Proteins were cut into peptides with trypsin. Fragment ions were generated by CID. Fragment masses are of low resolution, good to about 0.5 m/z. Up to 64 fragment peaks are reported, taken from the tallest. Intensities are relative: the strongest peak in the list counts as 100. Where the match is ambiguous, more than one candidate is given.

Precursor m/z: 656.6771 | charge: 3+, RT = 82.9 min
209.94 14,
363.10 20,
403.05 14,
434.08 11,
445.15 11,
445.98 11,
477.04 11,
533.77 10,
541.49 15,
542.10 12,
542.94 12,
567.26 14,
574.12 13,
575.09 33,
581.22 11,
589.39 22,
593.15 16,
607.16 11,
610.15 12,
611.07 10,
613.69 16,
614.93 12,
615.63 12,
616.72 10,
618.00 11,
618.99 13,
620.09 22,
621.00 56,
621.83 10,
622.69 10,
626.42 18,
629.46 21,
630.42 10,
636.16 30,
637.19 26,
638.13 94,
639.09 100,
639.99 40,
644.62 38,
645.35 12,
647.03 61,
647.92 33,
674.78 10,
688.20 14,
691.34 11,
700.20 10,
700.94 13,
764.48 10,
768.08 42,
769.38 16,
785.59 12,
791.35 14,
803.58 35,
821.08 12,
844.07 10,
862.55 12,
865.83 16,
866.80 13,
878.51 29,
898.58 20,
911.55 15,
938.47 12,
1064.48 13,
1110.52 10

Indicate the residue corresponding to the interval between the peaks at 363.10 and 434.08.
gap=70.98; residue=alanine (A); residue mass=71.04

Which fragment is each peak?
363.10 y3 +DTK | 434.08 y4 +A | 791.35 y7 +EEV | 581.22 y11 2+ | 638.13 y12 2+ +I | 898.58 y17 2+ | 593.15 b6 | 1064.48 b11 | 589.39 b12 2+ +I | 768.08 b15 2+ +EEV | 803.58 b16 2+ +A | 911.55 b18 2+ +DT

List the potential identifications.
ATGVTYTITGVIEEVADTK (very high, 99%)